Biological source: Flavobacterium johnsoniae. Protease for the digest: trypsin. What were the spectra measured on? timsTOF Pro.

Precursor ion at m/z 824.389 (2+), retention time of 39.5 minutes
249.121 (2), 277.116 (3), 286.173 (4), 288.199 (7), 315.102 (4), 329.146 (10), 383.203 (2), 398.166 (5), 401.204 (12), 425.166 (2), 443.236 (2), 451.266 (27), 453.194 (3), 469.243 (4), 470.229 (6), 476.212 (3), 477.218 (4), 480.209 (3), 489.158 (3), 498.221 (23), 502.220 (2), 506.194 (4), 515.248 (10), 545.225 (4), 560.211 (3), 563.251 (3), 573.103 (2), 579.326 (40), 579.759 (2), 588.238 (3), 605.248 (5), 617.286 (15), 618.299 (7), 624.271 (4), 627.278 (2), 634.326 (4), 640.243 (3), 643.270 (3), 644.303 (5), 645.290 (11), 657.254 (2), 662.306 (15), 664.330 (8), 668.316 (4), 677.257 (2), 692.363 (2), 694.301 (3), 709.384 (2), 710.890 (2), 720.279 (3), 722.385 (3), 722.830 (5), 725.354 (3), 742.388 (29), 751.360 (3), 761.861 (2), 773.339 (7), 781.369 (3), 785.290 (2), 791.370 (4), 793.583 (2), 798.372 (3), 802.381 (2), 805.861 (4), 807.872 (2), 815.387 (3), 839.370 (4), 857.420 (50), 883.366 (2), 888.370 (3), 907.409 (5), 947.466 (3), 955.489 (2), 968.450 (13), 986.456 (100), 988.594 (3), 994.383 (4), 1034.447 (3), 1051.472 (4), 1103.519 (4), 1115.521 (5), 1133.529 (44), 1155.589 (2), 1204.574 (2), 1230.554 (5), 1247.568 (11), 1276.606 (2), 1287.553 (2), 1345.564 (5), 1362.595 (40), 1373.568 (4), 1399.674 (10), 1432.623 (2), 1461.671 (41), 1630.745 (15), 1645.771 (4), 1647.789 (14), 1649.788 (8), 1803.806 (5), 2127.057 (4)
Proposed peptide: SVVDNFEDYQYIR
Posterior probability: 0.99
PTMs: none | Elemental formula: C74H106N18O25 | Intensity explained: 67% | Species: Flavobacterium johnsoniae | Stretches of unproven order: S1-V2, I12-R13
Fragment assignments:
- 249.121: FE-CO internal
- 277.116: FE internal
- 286.173: b3
- 288.199: y2
- 329.146: VDN internal
- 401.204: b4
- 451.266: y3
- 476.212: VDNF internal
- 498.221: b5-NH3
- 515.248: b5
- 579.326: y4
- 644.303: b6-H2O
- 645.290: b6-NH3
- 662.306: b6
- 722.830: y11-NH3²⁺
- 725.354: y5-NH3
- 742.388: y5
- 773.339: b7-H2O
- 791.370: b7
- 815.387: parent-H2O²⁺
- 857.420: y6
- 888.370: b8-H2O
- 968.450: y7-H2O
- 986.456: y7
- 1115.521: y8-H2O
- 1133.529: y8
- 1230.554: y9-NH3
- 1247.568: y9
- 1345.564: y10-NH3
- 1362.595: y10
- 1461.671: y11